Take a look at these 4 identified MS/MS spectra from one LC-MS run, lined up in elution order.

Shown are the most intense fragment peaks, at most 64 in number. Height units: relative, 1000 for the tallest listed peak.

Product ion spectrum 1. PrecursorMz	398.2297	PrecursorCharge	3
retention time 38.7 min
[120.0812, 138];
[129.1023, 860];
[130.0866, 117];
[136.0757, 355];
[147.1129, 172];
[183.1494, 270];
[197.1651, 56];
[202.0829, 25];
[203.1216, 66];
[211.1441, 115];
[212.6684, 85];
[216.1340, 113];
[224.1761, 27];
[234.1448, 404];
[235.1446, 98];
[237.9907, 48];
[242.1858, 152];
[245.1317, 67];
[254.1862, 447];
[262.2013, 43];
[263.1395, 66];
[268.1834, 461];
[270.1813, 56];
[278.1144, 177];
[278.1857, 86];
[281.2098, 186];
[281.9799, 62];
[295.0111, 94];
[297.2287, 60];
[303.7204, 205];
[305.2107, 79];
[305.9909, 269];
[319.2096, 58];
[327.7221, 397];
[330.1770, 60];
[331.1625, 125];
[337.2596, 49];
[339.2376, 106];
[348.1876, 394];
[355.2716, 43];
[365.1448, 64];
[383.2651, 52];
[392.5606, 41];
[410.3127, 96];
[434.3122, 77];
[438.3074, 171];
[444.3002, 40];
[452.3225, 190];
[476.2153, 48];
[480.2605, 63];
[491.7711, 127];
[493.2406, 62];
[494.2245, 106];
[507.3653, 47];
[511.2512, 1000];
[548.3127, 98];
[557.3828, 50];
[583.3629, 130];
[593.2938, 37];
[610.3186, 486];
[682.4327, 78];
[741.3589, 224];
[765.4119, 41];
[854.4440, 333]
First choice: PLKLMVYNSK - 0.99
Fragment annotation: 129.1023 y1-H2O+, 130.0866 y1-NH3+, 136.0757 immonium Y, 147.1129 y1+, 183.1494 a2+, 202.0829 int. NS, 211.1441 b2+, 216.1340 y2-H2O+, 234.1448 y2+, 235.1446 int. VY-CO, 242.1858 int. LK, 245.1317 int. LM, 263.1395 int. VY, 278.1144 int. YN, 330.1770 y3-H2O+, 331.1625 y3-NH3+, 339.2376 b3+, 348.1876 y3+, 355.2716 int. LKL, 365.1448 int. YNS, 434.3122 b4-H2O+, 452.3225 b4+, 491.7711 y8++, 493.2406 y4-H2O+, 494.2245 y4-NH3+, 511.2512 y4+, 548.3127 y9++, 583.3629 b5+, 593.2938 y5-NH3+, 610.3186 y5+, 682.4327 b6+, 741.3589 y6+, 854.4440 y7+

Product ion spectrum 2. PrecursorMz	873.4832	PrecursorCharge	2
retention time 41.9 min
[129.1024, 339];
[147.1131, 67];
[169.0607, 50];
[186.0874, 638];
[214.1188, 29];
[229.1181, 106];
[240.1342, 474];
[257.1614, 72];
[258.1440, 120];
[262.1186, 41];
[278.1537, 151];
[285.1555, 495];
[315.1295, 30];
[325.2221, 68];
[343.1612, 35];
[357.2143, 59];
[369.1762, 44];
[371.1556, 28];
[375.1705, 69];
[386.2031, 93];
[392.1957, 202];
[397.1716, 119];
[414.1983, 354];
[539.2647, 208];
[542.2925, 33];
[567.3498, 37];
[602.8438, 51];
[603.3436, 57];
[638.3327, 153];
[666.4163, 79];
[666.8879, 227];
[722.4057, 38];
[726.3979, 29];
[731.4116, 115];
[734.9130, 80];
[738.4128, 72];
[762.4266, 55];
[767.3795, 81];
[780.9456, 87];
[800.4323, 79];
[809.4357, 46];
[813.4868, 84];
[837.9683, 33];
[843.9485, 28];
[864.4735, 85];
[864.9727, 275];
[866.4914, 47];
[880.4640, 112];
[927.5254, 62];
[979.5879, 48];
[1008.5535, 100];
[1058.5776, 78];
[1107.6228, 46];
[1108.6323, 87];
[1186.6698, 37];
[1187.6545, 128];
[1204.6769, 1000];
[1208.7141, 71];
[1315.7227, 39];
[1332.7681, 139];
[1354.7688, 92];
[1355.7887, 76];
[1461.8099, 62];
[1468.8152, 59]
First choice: ANVEKPVKLEVFNMK - 0.99
Fragment annotation: 129.1024 y1-H2O+, 147.1131 y1+, 169.0607 b2-NH3+, 186.0874 b2+, 214.1188 int. NV, 229.1181 int. VE, 240.1342 int. EK-H2O, 257.1614 a3+, 258.1440 int. EK, 262.1186 int. FN, 278.1537 y2+, 285.1555 b3+, 325.2221 int. KPV, 343.1612 int. NVE, 357.2143 int. VEK, 375.1705 y3-NH3+, 386.2031 a4+, 392.1957 y3+, 397.1716 b4-NH3+, 414.1983 b4+, 539.2647 y4+, 542.2925 b5+, 567.3498 int. PVKLE, 602.8438 y10++, 603.3436 y10++ M+1, 638.3327 y5+, 666.4163 int. PVKLEV, 666.8879 y11++, 722.4057 y12-H2O++, 726.3979 b13-NH3++, 731.4116 y12++, 734.9130 b13++, 738.4128 b7+, 767.3795 y6+, 780.9456 y13++, 800.4323 b14++, 837.9683 y14++, 864.4735 p-H2O++, 864.9727 p-NH3++, 880.4640 y7+, 979.5879 b9+, 1008.5535 y8+, 1107.6228 y9+, 1108.6323 b10+, 1186.6698 y10-H2O+, 1187.6545 y10-NH3+, 1204.6769 y10+, 1332.7681 y11+, 1354.7688 b12+, 1461.8099 y12+, 1468.8152 b13+

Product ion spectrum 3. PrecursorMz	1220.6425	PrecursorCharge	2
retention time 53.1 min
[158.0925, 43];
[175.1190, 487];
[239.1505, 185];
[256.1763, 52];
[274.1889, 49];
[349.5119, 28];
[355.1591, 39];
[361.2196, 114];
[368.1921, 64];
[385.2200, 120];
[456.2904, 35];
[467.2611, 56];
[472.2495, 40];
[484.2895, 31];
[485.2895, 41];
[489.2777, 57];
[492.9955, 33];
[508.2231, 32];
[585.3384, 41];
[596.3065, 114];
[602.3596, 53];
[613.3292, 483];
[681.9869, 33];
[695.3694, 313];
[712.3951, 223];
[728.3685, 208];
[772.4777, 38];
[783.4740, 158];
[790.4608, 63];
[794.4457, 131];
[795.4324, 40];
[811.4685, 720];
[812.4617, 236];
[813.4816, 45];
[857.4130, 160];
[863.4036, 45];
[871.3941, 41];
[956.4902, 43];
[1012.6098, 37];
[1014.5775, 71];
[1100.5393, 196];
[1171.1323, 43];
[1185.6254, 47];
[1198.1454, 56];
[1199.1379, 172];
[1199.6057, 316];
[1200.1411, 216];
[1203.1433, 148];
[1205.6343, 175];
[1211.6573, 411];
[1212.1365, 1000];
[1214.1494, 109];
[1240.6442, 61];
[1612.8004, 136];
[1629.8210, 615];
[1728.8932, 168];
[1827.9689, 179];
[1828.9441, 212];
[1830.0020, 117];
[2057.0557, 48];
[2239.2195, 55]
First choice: VREVEVVPSNMWGGQGLLGASVR - 0.99
Fragment annotation: 158.0925 y1-NH3+, 175.1190 y1+, 239.1505 b2-NH3+, 256.1763 b2+, 274.1889 y2+, 361.2196 y3+, 368.1921 b3-NH3+, 385.2200 b3+, 456.2904 a4+, 467.2611 b4-NH3+, 472.2495 y5-NH3+, 484.2895 b4+, 489.2777 y5+, 585.3384 y6-NH3+, 596.3065 b5-NH3+, 602.3596 y6+, 613.3292 b5+, 695.3694 b6-NH3+, 712.3951 b6+, 772.4777 y8+, 783.4740 a7+, 794.4457 b7-NH3+, 811.4685 b7+, 1014.5775 y11+, 1211.6573 p-H2O++, 1212.1365 p-NH3++, 1240.6442 b11+, 1612.8004 y16-NH3+, 1629.8210 y16+, 1728.8932 y17+, 1827.9689 y18+

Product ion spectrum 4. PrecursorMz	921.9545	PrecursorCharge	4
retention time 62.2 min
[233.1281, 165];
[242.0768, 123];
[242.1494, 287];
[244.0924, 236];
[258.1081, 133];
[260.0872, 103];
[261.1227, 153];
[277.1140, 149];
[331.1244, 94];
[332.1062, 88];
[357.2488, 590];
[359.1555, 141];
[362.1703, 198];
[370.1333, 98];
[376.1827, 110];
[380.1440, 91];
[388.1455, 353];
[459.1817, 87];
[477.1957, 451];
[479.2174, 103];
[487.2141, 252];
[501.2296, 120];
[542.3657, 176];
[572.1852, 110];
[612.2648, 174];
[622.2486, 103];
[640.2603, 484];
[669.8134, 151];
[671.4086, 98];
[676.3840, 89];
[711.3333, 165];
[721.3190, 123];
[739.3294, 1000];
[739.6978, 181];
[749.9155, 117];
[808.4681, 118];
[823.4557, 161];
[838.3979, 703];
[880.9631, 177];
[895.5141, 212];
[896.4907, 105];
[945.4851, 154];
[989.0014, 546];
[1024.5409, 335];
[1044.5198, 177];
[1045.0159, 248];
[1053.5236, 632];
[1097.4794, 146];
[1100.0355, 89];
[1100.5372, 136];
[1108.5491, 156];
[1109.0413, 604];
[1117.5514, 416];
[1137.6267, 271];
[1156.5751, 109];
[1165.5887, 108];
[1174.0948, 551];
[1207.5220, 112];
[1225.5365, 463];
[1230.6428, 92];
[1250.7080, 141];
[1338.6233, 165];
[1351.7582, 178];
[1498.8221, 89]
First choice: PYTDYVVGSDQILQESEDFFTLIESHEGKPLK - 0.99
Fragment annotation: 233.1281 a2+, 242.0768 int. GSD-H2O, 242.1494 int. QI, 244.0924 int. DQ, 258.1081 int. QE, 260.0872 int. GSD, 261.1227 b2+, 331.1244 int. SDQ, 332.1062 int. SED, 357.2488 y3+, 359.1555 int. VGSD, 362.1703 b3+, 380.1440 int. YTD, 388.1455 int. GSDQ, 477.1957 b4+, 542.3657 y5+, 612.2648 a5+, 622.2486 b5-H2O+, 640.2603 b5+, 671.4086 y6+, 676.3840 y12++, 711.3333 a6+, 721.3190 b6-H2O+, 739.3294 b6+, 749.9155 y13++, 808.4681 y7+, 823.4557 y14++, 838.3979 b7+, 880.9631 y15++, 945.4851 y16++, 989.0014 y17++, 1024.5409 y9+, 1044.5198 y18-H2O++, 1045.0159 y18-NH3++, 1053.5236 y18++, 1097.4794 b10+, 1108.5491 y29+++, 1109.0413 y19-NH3++, 1117.5514 y19++, 1137.6267 y10+, 1165.5887 y20-NH3++, 1174.0948 y20++, 1207.5220 b11-H2O+, 1225.5365 b11+, 1230.6428 y21++, 1250.7080 y11+, 1338.6233 b12+, 1351.7582 y12+, 1498.8221 y13+

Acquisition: The sample was obtained from Homo sapiens. Digestion protease: trypsin. Dissociation method: HCD.